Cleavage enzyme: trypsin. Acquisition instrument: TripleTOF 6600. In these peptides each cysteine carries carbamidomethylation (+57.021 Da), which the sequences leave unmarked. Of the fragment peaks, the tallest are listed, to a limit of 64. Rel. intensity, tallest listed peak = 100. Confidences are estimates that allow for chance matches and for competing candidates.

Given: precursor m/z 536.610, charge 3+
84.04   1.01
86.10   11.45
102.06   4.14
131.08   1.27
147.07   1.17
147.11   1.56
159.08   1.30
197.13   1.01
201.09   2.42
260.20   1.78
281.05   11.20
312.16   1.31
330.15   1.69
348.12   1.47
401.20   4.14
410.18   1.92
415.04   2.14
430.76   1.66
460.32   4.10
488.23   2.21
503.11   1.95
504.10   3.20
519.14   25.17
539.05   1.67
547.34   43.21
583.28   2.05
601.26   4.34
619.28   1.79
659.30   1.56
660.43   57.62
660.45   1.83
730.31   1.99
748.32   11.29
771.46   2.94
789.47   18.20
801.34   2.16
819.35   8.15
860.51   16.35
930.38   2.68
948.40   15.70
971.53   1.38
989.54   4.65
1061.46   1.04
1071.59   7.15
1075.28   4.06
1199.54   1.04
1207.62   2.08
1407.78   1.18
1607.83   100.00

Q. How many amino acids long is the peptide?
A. 15 residues.

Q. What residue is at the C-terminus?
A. K = lysine.

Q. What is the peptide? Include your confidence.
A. ASLESMEAEISSLLK 99%

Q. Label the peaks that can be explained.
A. 660.43 = y(6), 547.34 = y(5), 789.47 = y(7), 860.51 = y(8), 948.40 = b(9), 86.10 = L/I immonium, 748.32 = b(7), 819.35 = b(8), 989.54 = y(9), 601.26 = b(6)-H2O, 102.06 = E immonium, 401.20 = b(4), 460.32 = y(4), 771.46 = y(7)-H2O, 930.38 = b(9)-H2O, 201.09 = internal-EA, 488.23 = b(5), 801.34 = b(8)-H2O, 1207.62 = y(11), 730.31 = b(7)-H2O, 619.28 = b(6), 260.20 = y(2), 430.76 = y(8)++, 147.11 = y(1), 348.12 = internal-ESM, 971.53 = y(9)-H2O, 159.08 = b(2), 131.08 = a(2), 1061.46 = b(10), 84.04 = E-H2O immonium

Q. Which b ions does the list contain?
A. b2, b4, b5, b6, b7, b8, b9 and b10.

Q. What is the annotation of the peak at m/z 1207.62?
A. The ion observed at m/z 1207.62 is y(11). It represents the last 11 residues (SMEAEISSLLK), charge 1+.